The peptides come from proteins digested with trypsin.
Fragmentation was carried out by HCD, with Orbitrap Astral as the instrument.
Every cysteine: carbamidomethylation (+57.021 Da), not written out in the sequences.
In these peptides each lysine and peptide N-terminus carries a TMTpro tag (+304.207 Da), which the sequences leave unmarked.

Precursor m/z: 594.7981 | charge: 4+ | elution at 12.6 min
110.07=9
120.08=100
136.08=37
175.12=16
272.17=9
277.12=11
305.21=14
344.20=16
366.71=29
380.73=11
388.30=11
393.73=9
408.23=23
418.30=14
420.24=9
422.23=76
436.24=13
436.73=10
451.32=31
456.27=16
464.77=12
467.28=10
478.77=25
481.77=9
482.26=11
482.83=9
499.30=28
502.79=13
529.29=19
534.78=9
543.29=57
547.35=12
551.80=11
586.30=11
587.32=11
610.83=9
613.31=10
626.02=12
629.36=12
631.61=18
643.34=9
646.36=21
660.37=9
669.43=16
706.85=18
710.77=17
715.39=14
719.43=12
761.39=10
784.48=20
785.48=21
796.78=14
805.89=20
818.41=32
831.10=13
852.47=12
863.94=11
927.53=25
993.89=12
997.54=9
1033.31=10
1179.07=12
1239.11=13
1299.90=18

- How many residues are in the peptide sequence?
  It contains 16 residues.

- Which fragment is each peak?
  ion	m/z
y1 +R	175.12
y2 +P	272.17
y4 +NL	499.30
y5 +F	646.36
y6 +D	761.39
y7 +G	818.41
b1 +I	418.30
b3 +CH	715.39
b4(2+) +Q	422.23
b5(2+) +I	478.77
b6(2+) +E	543.29
b6-17(2+)	534.78
immonium H	110.07
immonium F	120.08
immonium Y	136.08
cleaved tag	305.21

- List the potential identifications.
    ICHQIEYYFGDFNLPR - 0.99

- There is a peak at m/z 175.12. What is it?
  m/z 175.12 is y1: the last residue (R), charge 1+.

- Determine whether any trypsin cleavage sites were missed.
  Count: 0.

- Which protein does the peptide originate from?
  Lupus La protein (SSB, P05455), residues 17 to 32.

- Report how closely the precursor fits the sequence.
  By calculation the m/z is 594.7996, which means an error of -2.5 ppm.